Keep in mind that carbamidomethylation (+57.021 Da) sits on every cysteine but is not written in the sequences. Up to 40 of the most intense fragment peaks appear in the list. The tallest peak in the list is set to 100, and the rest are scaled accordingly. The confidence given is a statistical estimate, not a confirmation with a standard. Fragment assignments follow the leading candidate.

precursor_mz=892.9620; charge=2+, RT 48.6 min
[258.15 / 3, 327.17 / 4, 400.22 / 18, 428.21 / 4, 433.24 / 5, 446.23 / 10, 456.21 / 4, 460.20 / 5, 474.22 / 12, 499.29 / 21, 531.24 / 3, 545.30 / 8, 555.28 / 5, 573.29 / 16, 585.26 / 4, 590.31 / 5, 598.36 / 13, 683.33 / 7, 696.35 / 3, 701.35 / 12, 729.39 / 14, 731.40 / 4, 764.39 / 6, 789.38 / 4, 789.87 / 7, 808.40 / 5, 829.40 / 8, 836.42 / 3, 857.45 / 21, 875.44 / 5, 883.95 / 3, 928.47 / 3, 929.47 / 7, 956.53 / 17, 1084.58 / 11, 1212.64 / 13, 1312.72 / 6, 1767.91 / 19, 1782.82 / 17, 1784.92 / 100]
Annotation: b3 at 258.15; b4-H2O at 327.17; y4 at 400.22; b5-H2O at 456.21; b5 at 474.22; y5 at 499.29; b6-H2O at 555.28; b6 at 573.29; y6 at 598.36; b7-H2O at 683.33; b7 at 701.35; y7 at 729.39; y14++ at 764.39; b8 at 829.40; y16++ at 836.42; y8 at 857.45; precursor-H2O++ at 883.95; b9 at 928.47; y9 at 956.53; y10 at 1084.58; y11 at 1212.64; precursor at 1784.92
Proposed peptide: LGSSEVQQVQMVVD[Dehydrated]GVK (85%); or none of these (15%)
Molecular formula: C76H129N21O26S
Explained intensity: 72%
Cleavages seen: 11 of 16
Observed mass: 1783.909 Da

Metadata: Proteolysis: trypsin. MS used: timsTOF Pro.